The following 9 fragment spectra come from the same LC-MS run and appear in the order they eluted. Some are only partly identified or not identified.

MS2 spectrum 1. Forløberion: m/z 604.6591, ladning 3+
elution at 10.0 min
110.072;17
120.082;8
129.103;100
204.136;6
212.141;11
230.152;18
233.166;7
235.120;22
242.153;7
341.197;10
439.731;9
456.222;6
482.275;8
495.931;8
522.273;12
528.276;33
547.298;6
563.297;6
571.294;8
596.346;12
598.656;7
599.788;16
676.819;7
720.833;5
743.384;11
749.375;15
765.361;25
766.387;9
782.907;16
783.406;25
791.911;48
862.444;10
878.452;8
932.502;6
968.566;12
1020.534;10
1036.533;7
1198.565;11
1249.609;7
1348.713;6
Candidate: none found

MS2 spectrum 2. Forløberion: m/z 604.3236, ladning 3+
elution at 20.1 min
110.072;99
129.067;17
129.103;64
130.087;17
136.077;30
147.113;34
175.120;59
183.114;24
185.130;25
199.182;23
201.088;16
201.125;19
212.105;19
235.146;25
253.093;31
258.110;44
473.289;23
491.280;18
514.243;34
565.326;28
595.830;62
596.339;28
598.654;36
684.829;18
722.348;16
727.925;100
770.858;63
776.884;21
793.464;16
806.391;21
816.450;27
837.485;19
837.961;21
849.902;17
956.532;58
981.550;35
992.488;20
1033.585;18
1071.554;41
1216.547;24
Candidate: no peptide assigned

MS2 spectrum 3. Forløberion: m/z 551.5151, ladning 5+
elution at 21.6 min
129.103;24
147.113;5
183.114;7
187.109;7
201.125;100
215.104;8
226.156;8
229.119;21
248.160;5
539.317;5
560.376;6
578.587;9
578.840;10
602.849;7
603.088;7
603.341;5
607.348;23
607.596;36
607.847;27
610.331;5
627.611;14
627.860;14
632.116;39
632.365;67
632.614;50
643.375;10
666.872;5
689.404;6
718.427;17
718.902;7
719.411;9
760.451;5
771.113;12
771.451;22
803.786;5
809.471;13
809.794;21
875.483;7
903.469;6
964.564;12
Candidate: none found

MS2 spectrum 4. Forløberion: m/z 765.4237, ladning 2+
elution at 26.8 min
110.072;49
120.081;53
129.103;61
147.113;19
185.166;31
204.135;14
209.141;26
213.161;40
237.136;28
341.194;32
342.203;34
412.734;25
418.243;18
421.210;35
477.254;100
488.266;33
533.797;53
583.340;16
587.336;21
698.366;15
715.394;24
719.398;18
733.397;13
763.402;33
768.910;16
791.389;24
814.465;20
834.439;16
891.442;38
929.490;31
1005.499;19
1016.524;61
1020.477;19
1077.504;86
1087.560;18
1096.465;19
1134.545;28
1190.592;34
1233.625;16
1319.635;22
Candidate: no reliable match

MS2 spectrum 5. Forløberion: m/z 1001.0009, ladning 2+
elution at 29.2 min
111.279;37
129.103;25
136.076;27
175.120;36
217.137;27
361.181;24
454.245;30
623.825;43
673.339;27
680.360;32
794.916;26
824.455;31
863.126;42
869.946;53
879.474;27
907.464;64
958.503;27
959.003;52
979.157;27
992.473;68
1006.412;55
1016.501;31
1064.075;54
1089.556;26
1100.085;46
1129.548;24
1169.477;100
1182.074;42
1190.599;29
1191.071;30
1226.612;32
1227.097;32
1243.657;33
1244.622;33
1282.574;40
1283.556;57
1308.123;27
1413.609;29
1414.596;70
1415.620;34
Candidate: no peptide assigned

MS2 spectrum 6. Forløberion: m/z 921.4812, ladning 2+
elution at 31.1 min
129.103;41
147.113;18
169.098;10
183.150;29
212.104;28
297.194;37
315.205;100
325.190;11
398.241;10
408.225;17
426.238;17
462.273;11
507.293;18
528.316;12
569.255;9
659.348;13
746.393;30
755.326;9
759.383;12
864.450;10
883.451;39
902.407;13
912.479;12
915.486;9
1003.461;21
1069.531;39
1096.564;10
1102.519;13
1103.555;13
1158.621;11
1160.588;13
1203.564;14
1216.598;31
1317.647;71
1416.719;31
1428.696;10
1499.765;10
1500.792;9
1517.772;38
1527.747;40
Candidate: none found

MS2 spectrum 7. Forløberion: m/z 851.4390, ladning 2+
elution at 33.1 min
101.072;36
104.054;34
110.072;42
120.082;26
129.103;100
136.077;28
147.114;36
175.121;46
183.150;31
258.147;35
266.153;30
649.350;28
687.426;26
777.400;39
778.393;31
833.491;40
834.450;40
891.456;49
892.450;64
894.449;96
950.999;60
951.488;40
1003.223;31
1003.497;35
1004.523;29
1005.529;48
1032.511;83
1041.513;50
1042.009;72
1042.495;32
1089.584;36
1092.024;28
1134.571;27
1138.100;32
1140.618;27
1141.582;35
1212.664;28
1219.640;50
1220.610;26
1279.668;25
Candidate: unidentified

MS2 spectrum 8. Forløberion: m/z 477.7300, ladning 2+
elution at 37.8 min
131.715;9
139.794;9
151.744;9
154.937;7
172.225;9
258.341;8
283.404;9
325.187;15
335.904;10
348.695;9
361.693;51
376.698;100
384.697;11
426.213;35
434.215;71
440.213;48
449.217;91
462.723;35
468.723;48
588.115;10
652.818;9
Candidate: no reliable match

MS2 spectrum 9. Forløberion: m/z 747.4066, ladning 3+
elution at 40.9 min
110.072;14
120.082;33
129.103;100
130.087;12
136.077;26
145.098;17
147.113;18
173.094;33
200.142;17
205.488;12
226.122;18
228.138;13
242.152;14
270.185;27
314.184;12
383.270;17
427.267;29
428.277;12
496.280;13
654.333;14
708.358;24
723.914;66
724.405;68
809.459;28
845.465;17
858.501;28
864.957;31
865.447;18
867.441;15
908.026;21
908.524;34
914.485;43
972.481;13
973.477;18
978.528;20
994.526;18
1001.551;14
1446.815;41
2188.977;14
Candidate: unidentified

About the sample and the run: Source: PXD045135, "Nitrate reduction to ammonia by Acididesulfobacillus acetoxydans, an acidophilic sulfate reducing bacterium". The specimen is from Acididesulfobacillus acetoxydans. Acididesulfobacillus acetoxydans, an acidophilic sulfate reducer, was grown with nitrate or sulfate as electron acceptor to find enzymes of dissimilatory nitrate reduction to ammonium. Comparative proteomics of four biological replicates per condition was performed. Sample conditions: strain: DSM 29876; material: cells; medium: anoxic basal medium with glycerol and yeast extract; time: mid-exponential phase; treatment: nitrate as electron acceptor (20 mM nitrate). Digested with trypsin. Fragment spectra were generated by HCD and measured on Orbitrap Exploris 480.